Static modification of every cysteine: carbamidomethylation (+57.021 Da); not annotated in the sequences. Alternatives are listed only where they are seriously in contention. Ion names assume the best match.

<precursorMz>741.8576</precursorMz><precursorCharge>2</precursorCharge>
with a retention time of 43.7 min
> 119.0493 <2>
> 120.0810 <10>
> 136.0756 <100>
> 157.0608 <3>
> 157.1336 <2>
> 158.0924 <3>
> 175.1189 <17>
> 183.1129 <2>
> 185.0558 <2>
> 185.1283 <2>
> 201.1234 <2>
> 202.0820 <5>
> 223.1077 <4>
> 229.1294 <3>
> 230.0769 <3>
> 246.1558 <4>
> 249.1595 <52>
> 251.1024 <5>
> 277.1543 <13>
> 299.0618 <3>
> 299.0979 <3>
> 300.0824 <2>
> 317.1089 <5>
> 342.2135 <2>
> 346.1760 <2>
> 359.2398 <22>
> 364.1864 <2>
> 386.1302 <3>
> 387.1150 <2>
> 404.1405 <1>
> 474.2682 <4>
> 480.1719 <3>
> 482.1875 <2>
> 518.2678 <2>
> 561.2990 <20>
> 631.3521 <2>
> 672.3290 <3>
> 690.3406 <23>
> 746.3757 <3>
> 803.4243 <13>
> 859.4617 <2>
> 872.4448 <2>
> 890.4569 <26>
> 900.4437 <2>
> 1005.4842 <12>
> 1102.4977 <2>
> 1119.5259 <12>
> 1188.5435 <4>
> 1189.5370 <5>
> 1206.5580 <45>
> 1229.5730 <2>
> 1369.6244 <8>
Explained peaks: 136.0756 Imm-Y | 249.1595 a2 | 1206.5580 y11 | 890.4569 y8 | 690.3406 y6 | 359.2398 y3 | 561.2990 y5 | 175.1189 y1 | 803.4243 y7 | 277.1543 b2 | 1005.4842 y9 | 1119.5259 y10 | 1369.6244 y12 | 1189.5370 y11-NH3 | 317.1089 int. SND | 251.1024 int. YS | 202.0820 int. SN | 246.1558 y2 | 1188.5435 y11-H2O | 223.1077 int. YS-CO | 474.2682 y4 | 480.1719 int. YSND | 299.0979 int. SND-H2O | 229.1294 y2-NH3 | 672.3290 y6-H2O | 230.0769 int. ND | 158.0924 y1-NH3 | 1102.4977 y10-NH3 | 201.1234 int. SL | 157.1336 int. LA-CO | 346.1760 b3-H2O | 183.1129 int. SL-H2O | 872.4448 y8-H2O | 364.1864 b3 | 185.1283 int. LA | 342.2135 y3-NH3 | 404.1405 int. SNDS
Likeliest peptide: IYSNDSLESDLAR 0.99
Chemical formula: C62H99N17O25 | Theoretical neutral mass: 1481.6998 Da | Bonds covered: 12 of 12 | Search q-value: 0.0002 | Organism: Synechococcus elongatus | Precursor neutral mass: 1481.701 Da

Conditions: Material from Synechococcus elongatus PCC 7942 = FACHB-805 was analysed. The study examines how thylakoid membranes and photosynthetic complexes are formed in the cyanobacterium Synechococcus elongatus PCC 7942. Thylakoid biogenesis was modulated by light: cultures were grown 14 days under growth light or high light, then the high-light culture was moved to low light for 5 days. Thylakoid membrane proteomes were compared across these stages by label-free quantification. Sample details: strain: PCC 7942; material: isolated thylakoid membranes; genotype: wild type; medium: BG11; treatment: growth light (40 µmol photons m-2 s-1); time: 14 days. enzyme=trypsin. MS used: Q Exactive.